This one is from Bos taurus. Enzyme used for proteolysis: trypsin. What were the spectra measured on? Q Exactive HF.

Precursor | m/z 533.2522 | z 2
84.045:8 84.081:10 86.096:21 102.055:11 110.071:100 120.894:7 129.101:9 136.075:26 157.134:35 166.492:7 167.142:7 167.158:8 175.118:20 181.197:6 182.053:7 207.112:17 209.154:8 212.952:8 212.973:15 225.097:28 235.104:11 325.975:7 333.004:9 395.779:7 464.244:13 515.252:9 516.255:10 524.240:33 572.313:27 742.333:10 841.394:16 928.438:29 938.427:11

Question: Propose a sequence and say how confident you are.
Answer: HSVYDTTSR [confident, 99%]

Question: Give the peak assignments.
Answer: {"immonium H": 110.071, "immonium Y": 136.075, "y1": 175.118, "b2": 225.097, "y4": 464.244, "parent-H2O^2+": 524.240, "y6": 742.333, "y7": 841.394, "y8": 928.438}

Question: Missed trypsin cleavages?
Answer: No missed sites.

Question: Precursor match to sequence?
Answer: Theoretical m/z 533.2516; mass error +1.1 ppm.